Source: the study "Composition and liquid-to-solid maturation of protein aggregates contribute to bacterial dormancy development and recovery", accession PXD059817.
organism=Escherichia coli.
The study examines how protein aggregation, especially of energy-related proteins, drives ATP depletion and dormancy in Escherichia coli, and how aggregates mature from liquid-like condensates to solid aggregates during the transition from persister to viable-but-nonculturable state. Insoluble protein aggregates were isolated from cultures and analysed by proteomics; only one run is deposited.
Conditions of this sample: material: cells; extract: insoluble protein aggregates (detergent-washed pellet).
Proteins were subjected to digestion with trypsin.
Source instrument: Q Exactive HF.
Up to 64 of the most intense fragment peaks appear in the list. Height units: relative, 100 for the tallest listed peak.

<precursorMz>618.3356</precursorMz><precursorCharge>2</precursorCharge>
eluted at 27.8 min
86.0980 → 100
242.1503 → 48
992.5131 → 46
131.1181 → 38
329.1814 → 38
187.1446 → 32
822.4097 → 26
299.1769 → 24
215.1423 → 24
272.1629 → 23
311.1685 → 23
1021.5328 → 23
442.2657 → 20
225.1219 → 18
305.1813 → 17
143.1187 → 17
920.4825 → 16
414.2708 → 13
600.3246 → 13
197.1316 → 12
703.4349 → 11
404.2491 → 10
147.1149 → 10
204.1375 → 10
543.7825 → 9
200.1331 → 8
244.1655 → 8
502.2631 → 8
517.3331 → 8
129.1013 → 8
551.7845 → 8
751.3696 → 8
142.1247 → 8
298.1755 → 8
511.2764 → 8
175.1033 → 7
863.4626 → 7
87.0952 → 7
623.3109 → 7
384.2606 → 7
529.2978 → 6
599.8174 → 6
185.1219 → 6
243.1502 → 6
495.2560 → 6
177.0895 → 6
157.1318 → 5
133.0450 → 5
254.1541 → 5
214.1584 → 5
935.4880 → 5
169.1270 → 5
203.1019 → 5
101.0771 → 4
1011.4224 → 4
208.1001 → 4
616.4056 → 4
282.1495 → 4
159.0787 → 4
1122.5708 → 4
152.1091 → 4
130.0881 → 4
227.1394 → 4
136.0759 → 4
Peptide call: LTTGC[Carbamidomethyl]SVIVTGK (99%)
Modifications: carbamidomethylation on C5
Monoisotopic mass: 1234.6591 Da
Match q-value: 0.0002
From protein: Asparagine--tRNA ligase (asnS, P58694)
Residues: 68-79
Protein's organism: Escherichia coli
Order not fixed by the main ion series: none
Matched peaks: 86.0980 -> L/I immonium, 187.1446 -> a2, 215.1423 -> b2, 1021.5328 -> y10, 305.1813 -> y3, 920.4825 -> y9, 197.1316 -> b2-H2O, 703.4349 -> y7, 404.2491 -> y4, 147.1149 -> y1, 204.1375 -> y2, 502.2631 -> y10-H2O^2, 517.3331 -> y5, 129.1013 -> y1-H2O, 298.1755 -> b3-H2O, 511.2764 -> y10^2, 863.4626 -> y8, 616.4056 -> y6, 1122.5708 -> y11, 130.0881 -> y1-NH3
Probable co-eluting peptide: LQGIAQQNSFK/2 at m/z 617.33, with 242.1503 -> b2, 495.2560 -> y4, 623.3109 -> y5, 751.3696 -> y6, 822.4097 -> y7, 935.4880 -> y8, 992.5131 -> y9